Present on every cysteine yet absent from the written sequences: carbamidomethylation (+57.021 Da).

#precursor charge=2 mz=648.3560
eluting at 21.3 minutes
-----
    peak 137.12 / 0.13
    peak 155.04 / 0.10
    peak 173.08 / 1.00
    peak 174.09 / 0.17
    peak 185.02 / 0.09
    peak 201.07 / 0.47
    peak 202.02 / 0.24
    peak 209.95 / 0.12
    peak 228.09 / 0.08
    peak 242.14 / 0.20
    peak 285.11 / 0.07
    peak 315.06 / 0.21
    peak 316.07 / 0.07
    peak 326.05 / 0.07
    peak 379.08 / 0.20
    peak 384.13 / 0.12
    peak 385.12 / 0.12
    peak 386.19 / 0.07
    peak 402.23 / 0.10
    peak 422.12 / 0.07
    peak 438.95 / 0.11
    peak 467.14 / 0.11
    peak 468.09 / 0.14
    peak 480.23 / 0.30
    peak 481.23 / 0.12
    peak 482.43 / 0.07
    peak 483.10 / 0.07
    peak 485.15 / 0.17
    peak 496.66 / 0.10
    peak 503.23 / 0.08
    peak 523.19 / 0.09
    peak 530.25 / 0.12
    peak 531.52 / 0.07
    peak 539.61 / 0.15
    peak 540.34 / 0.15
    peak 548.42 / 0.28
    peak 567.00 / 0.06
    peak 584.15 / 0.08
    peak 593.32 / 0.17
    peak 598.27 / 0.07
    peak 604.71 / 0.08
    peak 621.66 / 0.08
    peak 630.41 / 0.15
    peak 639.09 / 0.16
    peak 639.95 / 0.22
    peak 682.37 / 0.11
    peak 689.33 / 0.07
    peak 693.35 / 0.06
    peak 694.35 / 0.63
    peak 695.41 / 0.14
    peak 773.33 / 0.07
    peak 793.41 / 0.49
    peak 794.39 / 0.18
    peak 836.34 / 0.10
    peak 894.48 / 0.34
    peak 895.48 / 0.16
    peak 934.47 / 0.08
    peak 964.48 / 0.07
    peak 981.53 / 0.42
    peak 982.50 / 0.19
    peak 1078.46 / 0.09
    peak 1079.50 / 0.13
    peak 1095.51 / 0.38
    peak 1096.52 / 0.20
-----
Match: SLNSTVTITHSK[Label:13C(6)15N(2)] [99%]
Calculated mass: 1294.6972 Da; Cleavages seen: 11 of 11; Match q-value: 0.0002; Protein: C-1-tetrahydrofolate synthase, cytoplasmic (ADE3, P07245); Protein positions: 184-195; Measured neutral mass: 1294.697 Da; Order taken from the database: none
Identified fragments: [(155.04, "y1"), (242.14, "y2"), (379.08, "y3"), (480.23, "y4"), (593.32, "y5"), (694.35, "y6"), (793.41, "y7"), (894.48, "y8"), (981.53, "y9"), (1095.51, "y10"), (548.42, "y10++"), (604.71, "y11++"), (201.07, "b2"), (315.06, "b3"), (402.23, "b4"), (503.23, "b5"), (137.12, "y1-H2O"), (964.48, "y9-NH3"), (384.13, "b4-H2O"), (485.15, "b5-H2O"), (584.15, "b6-H2O"), (173.08, "a2"), (481.23, "y4 M+1"), (695.41, "y6 M+1"), (794.39, "y7 M+1"), (895.48, "y8 M+1"), (982.50, "y9 M+1"), (1096.52, "y10 M+1")]

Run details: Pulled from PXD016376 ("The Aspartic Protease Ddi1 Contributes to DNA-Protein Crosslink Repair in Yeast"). The sample was prepared from Saccharomyces cerevisiae. Sample details: material: chromatin fraction. Enzyme: trypsin. Acquired on Orbitrap Fusion with HCD. The fragment scans are low resolution (about ±0.5 m/z).